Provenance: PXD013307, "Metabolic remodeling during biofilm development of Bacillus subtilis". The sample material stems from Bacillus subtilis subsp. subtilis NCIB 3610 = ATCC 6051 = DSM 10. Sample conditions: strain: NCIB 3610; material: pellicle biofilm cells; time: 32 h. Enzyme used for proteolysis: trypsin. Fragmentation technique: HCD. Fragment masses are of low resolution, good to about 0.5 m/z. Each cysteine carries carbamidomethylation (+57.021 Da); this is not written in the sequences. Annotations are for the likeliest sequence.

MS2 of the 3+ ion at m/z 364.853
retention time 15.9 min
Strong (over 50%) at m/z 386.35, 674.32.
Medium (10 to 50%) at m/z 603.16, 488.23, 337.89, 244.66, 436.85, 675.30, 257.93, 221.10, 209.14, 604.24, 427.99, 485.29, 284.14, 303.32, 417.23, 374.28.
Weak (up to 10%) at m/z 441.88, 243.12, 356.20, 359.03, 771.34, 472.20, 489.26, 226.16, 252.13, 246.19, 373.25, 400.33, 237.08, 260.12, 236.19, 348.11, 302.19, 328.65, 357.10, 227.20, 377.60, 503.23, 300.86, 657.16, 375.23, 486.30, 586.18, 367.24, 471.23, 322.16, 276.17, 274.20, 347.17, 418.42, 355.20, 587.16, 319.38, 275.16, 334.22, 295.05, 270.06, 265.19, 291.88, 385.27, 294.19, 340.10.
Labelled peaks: 386.35 (y7++); 674.32 (y6); 603.16 (y5); 488.23 (y4); 337.89 (y6++); 244.66 (y4++); 436.85 (y8++); 675.30 (y6 13C); 257.93 (y7+++); 221.10 (b2); 209.14 (y3++); 604.24 (y5 13C); 303.32 (b6++ or y2); 417.23 (y3); 771.34 (y7); 489.26 (y4 13C); 302.19 (y5++); 322.16 (b3); 418.42 (y3 13C)
Best candidate: GYTPADANKR
Assignment confidence: 99%
Alternatives: -
PTMs: none; Calculated monoisotopic mass: 1091.5360 Da; Explained intensity: 62%; Backbone bonds with an ion: 6 of 9; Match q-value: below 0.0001; From protein: DNA-directed RNA polymerase subunit alpha (rpoA, P20429); Position in protein: 147-156; Observed mass: 1091.537 Da; Order not shown by the fragments: G1-Y2, N8-R10